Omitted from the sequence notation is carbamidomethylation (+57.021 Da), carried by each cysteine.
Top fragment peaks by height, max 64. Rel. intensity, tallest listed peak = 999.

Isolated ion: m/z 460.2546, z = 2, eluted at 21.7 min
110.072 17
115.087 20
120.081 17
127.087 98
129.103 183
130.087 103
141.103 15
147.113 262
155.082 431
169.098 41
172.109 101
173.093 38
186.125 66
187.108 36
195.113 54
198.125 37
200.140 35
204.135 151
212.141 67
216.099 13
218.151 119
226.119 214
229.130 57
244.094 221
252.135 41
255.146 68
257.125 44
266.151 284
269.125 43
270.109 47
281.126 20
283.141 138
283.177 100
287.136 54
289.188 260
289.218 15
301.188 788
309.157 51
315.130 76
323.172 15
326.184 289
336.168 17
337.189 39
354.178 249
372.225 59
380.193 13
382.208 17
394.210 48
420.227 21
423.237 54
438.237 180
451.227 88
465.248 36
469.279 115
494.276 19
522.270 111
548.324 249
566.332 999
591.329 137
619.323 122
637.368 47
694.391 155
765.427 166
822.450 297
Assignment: PGAGAPPAPGK 99%
Mods: none
Chemical formula: C41H66N12O12
Monoisotopic mass: 918.4923 Da
From protein: Serine/threonine-protein phosphatase 6 regulatory subunit 2 (PPP6R2, O75170)
Peaks accounted for: {"127.087": "a2", "129.103": "y1-H2O", "130.087": "y1-NH3", "141.103": "internal AP-CO", "147.113": "y1", "155.082": "b2", "169.098": "internal AP", "186.125": "y2-H2O", "187.108": "y2-NH3", "195.113": "internal PP", "198.125": "a3", "204.135": "y2", "226.119": "b3", "255.146": "a4", "257.125": "internal GAGA", "266.151": "internal APP", "283.141": "b4", "283.177": "y3-H2O", "301.188": "y3", "323.172": "internal GAPP", "326.184": "a5", "336.168": "b5-H2O", "337.189": "internal APPA", "354.178": "b5", "372.225": "y4", "420.227": "internal PPAPG", "423.237": "a6", "451.227": "b6", "469.279": "y5", "566.332": "y6", "591.329": "a8", "619.323": "b8", "637.368": "y7", "694.391": "y8", "765.427": "y9", "822.450": "y10"}

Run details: Organism of origin: Homo sapiens. Note that fragmentation was by HCD.